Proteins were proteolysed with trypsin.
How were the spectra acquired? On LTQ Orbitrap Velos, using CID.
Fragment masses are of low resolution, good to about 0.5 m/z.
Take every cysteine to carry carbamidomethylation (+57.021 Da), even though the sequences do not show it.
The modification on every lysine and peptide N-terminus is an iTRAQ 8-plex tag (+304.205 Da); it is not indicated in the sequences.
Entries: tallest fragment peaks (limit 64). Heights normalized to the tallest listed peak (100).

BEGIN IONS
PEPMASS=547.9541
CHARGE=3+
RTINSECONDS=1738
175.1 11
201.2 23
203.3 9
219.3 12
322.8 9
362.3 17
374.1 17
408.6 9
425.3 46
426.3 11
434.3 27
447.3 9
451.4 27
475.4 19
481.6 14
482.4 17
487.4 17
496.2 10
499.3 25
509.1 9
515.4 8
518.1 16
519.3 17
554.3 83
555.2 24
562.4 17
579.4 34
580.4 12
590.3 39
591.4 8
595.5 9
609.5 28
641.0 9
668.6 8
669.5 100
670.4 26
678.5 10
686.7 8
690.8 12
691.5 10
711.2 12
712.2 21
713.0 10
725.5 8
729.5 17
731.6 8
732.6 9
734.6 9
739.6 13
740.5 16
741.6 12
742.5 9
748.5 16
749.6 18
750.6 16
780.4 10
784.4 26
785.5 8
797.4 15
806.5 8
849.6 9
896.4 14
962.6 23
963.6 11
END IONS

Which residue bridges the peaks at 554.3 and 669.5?
The step is 115.2; aspartate (D) has residue mass 115.0 and matches it.

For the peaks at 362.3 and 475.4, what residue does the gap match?
Delta = 113.1; match: leucine or isoleucine (L/I) (residue mass 113.1).

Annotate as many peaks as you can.
y1 (175.1), y3 (425.3), y4 (554.3), y5 (669.5), y6 (797.4), y7 (896.4), y10(2+) (641.0), b1 (362.3), b2 (475.4), b3 (590.3), b6(2+) (487.4), b8(2+) (609.5), b10(2+) (734.6), b10-H2O(2+) (725.5), a2 (447.3), a3 (562.4), y3 13C (426.3), y4 13C (555.2), b3 13C (591.4), y5 13C (670.4)

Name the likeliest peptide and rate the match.
GLDRVQDEYSR
Estimated confidence: very strong

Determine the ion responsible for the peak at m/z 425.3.
Peak at m/z 425.3, assigned y3: the last 3 residues (YSR), charge 1+.

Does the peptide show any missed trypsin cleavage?
Missed after R4; count 1.

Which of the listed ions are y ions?
y1, y3, y4, y5, y6, y7 and y10.

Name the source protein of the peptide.
Synaptic vesicle glycoprotein 2A (Sv2a, Q02563, Rattus norvegicus), residues 33 to 43.